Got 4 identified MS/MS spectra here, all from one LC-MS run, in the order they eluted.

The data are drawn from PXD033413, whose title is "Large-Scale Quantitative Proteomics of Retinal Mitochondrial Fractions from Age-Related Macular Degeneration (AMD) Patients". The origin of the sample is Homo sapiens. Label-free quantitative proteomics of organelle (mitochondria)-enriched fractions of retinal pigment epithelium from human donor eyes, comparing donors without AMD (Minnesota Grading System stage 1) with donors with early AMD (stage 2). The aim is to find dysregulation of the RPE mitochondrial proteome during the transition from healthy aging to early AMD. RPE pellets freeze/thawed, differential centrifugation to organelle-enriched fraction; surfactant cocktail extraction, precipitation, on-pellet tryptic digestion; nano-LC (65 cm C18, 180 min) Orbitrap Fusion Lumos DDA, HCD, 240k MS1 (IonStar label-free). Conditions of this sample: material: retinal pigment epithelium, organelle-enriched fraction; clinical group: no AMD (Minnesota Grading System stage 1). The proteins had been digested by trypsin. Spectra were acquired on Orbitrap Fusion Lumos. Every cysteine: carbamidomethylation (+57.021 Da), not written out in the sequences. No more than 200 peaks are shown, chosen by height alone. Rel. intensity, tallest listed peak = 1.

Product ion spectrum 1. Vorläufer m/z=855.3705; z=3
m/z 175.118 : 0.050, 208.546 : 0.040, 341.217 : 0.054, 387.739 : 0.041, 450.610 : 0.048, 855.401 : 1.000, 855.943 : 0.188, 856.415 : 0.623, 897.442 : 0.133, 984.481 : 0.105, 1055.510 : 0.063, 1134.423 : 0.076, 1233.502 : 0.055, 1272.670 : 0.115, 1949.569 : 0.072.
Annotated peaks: y1+ +R (175.118), y8+ (897.442), y9+ +S (984.481), y10+ +A (1055.510), b10+ (1134.423), b11+ +V (1233.502)
Leading candidate: EAYHEGECSAVFEASGTTTQAYR (0.90)
Precursor error: -1.0 ppm
Matched intensity: 18%
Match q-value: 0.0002
Source protein: E3 ubiquitin-protein ligase parkin (PRKN, O60260)

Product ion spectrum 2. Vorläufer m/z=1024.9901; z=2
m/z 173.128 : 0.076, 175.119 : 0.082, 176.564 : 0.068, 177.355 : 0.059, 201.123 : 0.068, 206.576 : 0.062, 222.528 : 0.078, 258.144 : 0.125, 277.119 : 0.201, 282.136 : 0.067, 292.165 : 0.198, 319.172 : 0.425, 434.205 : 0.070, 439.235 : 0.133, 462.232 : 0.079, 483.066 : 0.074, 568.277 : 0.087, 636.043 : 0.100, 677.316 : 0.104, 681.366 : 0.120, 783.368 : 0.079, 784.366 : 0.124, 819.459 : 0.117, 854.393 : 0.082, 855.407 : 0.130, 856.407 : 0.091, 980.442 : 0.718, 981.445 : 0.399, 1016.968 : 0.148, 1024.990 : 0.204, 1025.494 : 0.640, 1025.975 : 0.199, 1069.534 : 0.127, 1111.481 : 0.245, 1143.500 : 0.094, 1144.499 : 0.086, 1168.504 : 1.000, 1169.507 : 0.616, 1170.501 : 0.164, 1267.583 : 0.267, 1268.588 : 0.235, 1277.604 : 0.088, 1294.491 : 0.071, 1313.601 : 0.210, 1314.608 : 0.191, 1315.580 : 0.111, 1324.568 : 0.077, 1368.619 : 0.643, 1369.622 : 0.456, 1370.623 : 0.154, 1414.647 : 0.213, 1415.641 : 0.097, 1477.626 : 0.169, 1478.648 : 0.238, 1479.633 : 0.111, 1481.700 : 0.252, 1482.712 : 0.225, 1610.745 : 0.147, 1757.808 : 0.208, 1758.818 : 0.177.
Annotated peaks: y1+ +R (175.119), y3+ +GS (319.172), y4+ +D (434.205), y10+ (980.442), y11+ +M (1111.481), y12+ +G (1168.504), y13+ +V (1267.583), y14+ +T (1368.619), y15+ +I (1481.700), y16+ +E (1610.745), y17+ +F (1757.808), b2+ +YK (292.165), b3+ +F (439.235), b4+ +E (568.277), b5+ +I (681.366), b9+ (1069.534), parent++ (1024.990), int(TV-CO) (173.128), int(TV) (201.123), int(TVG) (258.144), int(FE) (277.119), y10+ 13C (981.445), y12+ 13C (1169.507), y12+ 13C2 (1170.501), y13+ 13C (1268.588), y14+ 13C (1369.622), y14+ 13C2 (1370.623), y15+ 13C (1482.712), y17+ 13C (1758.818)
Leading candidate: YKFEITVGMPFSSGADGSR (0.99)
Precursor error: -0.8 ppm
Matched intensity: 66%
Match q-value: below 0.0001
Source protein: Wolframin (WFS1, O76024)
Probable co-eluting peptide: EMFEVTGLHDVDQGWMR [z=2] - y5+ (677.316), y9+ (1143.500), y11+ (1313.601), y12+ (1414.647)

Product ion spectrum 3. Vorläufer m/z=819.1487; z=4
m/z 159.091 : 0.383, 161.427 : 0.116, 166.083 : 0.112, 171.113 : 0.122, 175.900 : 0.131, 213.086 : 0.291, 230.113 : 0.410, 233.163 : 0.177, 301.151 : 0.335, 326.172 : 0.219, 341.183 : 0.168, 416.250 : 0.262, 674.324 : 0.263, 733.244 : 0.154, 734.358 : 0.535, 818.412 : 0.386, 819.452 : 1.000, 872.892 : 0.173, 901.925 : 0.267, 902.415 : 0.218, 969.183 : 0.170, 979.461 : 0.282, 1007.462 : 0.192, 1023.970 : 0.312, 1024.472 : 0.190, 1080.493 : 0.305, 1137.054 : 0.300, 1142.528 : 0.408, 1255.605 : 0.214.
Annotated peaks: y5+ (674.324), y15++ (901.925), y17++ +ED (1023.970), y18++ +L (1080.493), y19++ +L (1137.054), b2+ +TQ (230.113), b3+ +A (301.151), b8+ (902.415), b2-NH3+ (213.086), int(AV) (171.113), imm(W) (159.091), y17++ 13C (1024.472)
Leading candidate: TQAVGMWQVLLEDGVLNHVDQEHHFQDK (0.90)
Precursor error: -0.5 ppm
Matched intensity: 42%
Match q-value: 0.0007
Source protein: Rap guanine nucleotide exchange factor 4 (RAPGEF4, Q8WZA2)

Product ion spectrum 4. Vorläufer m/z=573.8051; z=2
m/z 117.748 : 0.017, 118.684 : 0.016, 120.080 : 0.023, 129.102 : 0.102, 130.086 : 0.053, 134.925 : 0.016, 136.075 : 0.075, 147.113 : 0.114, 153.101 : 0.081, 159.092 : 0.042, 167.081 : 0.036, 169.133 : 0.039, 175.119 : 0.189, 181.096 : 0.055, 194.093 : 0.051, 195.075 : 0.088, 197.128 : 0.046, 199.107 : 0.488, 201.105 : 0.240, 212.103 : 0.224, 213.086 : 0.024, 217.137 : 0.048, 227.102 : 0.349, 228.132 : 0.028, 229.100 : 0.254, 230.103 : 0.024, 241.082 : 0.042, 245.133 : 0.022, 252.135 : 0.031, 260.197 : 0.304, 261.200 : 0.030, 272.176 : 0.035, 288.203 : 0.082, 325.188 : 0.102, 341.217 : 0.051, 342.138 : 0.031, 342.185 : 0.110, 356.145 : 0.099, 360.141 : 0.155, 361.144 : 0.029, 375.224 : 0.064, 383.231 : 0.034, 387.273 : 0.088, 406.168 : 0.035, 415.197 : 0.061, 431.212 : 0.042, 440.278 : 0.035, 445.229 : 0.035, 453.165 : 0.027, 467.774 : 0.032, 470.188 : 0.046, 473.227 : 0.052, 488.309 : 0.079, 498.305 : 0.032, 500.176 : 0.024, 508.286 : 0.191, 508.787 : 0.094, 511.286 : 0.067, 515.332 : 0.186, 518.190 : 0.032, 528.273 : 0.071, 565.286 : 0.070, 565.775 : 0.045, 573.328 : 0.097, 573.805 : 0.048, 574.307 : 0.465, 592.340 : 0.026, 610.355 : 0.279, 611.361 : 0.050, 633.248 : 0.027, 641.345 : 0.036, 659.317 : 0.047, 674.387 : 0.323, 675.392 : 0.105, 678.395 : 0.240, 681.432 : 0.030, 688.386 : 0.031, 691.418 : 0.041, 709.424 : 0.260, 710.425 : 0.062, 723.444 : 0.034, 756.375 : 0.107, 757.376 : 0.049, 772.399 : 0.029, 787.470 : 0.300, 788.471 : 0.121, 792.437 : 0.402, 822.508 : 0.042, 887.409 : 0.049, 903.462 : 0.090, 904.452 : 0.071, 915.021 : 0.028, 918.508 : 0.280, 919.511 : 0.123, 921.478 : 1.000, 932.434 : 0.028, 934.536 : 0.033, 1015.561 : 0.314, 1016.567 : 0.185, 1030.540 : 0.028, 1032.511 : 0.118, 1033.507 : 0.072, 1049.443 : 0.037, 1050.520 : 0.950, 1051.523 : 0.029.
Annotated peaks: y1+ +K (147.113), y2+ +L (260.197), y3+ +D (375.224), y4+ +L (488.309), y5+ +W (674.387), y6+ +I (787.470), y7+ +M (918.508), y8+ +P (1015.561), y8++ (508.286), b2+ +MP (229.100), b3+ +M (360.141), b4+ +I (473.227), b7+ +WLD (887.409), y1-H2O+ (129.102), y1-NH3+ (130.086), a2+ (201.105), a4+ (445.229), parent-NH3++ (565.286), parent++ (573.805), int(PMI) (342.185), int(WLD) (415.197), int(MIW) (431.212), int(PMIWL) (641.345), int(PMIWLD) (756.375), imm(W) (159.092), b2+ 13C (230.103), y2+ 13C (261.200), b3+ 13C (361.144), y8++ 13C (508.787), y5+ 13C (675.392), int(PMIWLD) 13C (757.376), y6+ 13C (788.471), y7+ 13C (919.511), y8+ 13C (1016.567)
Leading candidate: MPMIWLDLK (0.99)
Precursor error: -1.8 ppm
Matched intensity: 35%
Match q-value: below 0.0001
Source protein: Tyrosine-protein phosphatase non-receptor type 23 (PTPN23, Q9H3S7)